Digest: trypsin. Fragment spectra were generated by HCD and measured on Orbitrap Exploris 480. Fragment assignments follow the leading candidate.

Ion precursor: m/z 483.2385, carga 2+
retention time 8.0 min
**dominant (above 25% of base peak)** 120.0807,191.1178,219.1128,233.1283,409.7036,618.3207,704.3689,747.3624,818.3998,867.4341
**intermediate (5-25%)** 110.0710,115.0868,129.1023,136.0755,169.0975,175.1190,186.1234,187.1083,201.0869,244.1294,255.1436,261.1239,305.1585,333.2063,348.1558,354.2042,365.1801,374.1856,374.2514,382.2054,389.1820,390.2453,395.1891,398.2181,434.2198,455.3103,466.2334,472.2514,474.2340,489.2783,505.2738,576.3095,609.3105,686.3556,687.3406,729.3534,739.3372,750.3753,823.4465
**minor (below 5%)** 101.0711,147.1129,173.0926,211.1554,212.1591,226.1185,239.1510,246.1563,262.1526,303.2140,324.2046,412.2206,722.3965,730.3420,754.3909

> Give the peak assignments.
175.1190  y(1)
303.2140  y(2)
374.2514  y(3)
489.2783  y(4)
618.3207  y(5)
747.3624  y(6)
374.1856  y(6)++
818.3998  y(7)
409.7036  y(7)++
219.1128  b(2)
348.1558  b(3)
472.2514  y(4)-NH3
729.3534  y(6)-H2O
730.3420  y(6)-NH3
365.1801  y(6)-H2O++
191.1178  a(2)
474.2340  prec-H2O++
173.0926  internal AE-CO
201.0869  internal AE
120.0807  imm. F

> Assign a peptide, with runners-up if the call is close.
FAEEDAKR (confidence 99%)